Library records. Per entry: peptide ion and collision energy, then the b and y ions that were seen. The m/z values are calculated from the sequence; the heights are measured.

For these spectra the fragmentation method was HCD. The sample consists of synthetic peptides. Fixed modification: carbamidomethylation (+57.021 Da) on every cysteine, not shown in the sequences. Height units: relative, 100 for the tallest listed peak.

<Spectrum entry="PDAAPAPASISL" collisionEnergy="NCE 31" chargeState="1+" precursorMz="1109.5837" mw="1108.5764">
<mzs>978.489 891.457 826.467 778.373 755.430 691.341 620.304 587.340 523.251 452.214 355.161 284.124 219.134 213.087</mzs>
<intensities>4 13 8 17 65 16 8 100 46 23 48 26 5 6</intensities>
<label>"b11" "b10" "y9" "b9" "y8" "b8" "b7" "y6" "b6" "b5" "b4" "b3" "y2" "b2"</label>
</Spectrum>

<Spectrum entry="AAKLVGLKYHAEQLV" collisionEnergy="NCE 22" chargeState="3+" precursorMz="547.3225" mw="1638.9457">
<mzs>859.431 761.941 749.443 705.399 685.396 653.434 641.369 628.854 579.319 576.848 559.309 541.329 540.350 483.329 384.261 359.229 327.221 271.176 231.170 143.081 118.086</mzs>
<intensities>1 80 5 100 5 6 15 2 1 6 1 23 3 7 5 4 1 2 26 2 39</intensities>
<label>"y7" "b14++" "y13++" "b13++" "y12++" "b7" "b12++" "y11++" "y10++" "b11++" "y5" "b10++" "b6" "b5" "b4" "y3" "b7++" "b3" "y2" "b2" "y1"</label>
</Spectrum>

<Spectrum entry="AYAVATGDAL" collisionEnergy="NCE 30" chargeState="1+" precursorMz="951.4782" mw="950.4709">
<mzs>646.341 547.272 476.235 405.213 306.145 235.108 203.139</mzs>
<intensities>4 12 21 31 100 36 8</intensities>
<label>"y7" "y6" "y5" "b4" "b3" "b2" "y2"</label>
</Spectrum>

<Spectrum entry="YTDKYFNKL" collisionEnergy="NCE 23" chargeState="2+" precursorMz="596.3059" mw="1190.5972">
<mzs>932.415 927.493 530.759 514.774 265.118</mzs>
<intensities>33 67 100 33 67</intensities>
<label>"b7" "y7" "b8++" "y8++" "b2"</label>
</Spectrum>

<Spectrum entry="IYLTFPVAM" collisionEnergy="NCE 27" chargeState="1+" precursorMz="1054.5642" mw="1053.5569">
<mzs>905.513 834.476 778.417 735.408 665.333 638.355 564.285 491.286 417.217 390.239 320.164 277.155 221.095</mzs>
<intensities>2 2 2 2 2 11 24 11 100 8 2 18 5</intensities>
<label>"b8" "b7" "y7" "b6" "y6" "b5" "y5" "b4" "y4" "b3" "y3" "b2" "y2"</label>
</Spectrum>

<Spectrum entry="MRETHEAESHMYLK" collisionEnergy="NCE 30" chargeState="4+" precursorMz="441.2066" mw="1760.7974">
<mzs>1071.452 984.420 907.434 855.378 784.341 778.392 751.811 691.360 670.280 655.298 622.790 604.759 554.301 536.230 518.239 501.543 492.714 489.739 454.221 447.189 428.193 423.260 417.191 415.529 403.509 392.674 389.699 346.183 328.153 288.149 277.654 260.197 147.113</mzs>
<intensities>15 7 5 4 9 7 5 5 29 27 5 100 51 51 35 20 45 18 5 24 47 36 20 11 60 56 27 15 44 7 2 36 82</intensities>
<label>"b9" "b8" "y7" "b7" "b6" "y6" "b12++" "y5" "b11++" "b5" "y10++" "b10++" "y4" "b9++" "b4" "b12+++" "b8++" "y8++" "y7++" "b11+++" "b7++" "y3" "b3" "y10+++" "b10+++" "b6++" "y6++" "y5++" "b5++" "b2" "y4++" "y2" "y1"</label>
</Spectrum>

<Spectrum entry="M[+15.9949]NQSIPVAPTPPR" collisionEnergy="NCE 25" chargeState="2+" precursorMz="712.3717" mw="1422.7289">
<mzs>1162.658 1055.519 1034.599 947.567 857.419 834.483 786.381 737.430 638.362 590.260 567.325 477.176 390.144 369.224 262.086</mzs>
<intensities>4 1 13 6 3 100 2 1 8 10 12 8 18 6 10</intensities>
<label>"y11" "b10" "y10" "y9" "b8" "y8" "b7" "y7" "y6" "b5" "y5" "b4" "b3" "y3" "b2"</label>
</Spectrum>

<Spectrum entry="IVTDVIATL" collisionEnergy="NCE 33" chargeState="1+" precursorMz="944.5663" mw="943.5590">
<mzs>712.424 641.387 528.303 429.234 314.207 304.187 233.150 213.160</mzs>
<intensities>2 5 42 100 8 2 4 48</intensities>
<label>"b7" "b6" "b5" "b4" "b3" "y3" "y2" "b2"</label>
</Spectrum>

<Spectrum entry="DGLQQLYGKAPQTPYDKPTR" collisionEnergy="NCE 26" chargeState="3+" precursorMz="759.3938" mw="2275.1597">
<mzs>1202.616 1074.558 996.021 977.505 931.992 876.457 875.426 867.962 818.404 811.420 729.889 701.378 700.862 655.341 637.330 601.812 542.257 501.314 489.256 438.732 414.198 373.219 286.140</mzs>
<intensities>25 33 17 17 58 75 8 67 17 100 67 17 8 25 25 50 25 33 17 42 17 8 33</intensities>
<label>"y10" "b10" "y17++" "y8" "y16++" "y7" "b8" "y15++" "b7" "y14++" "y13++" "y12++" "b13++" "b6" "y11++" "y10++" "b5" "y4" "y8++" "y7++" "b4" "y3" "b3"</label>
</Spectrum>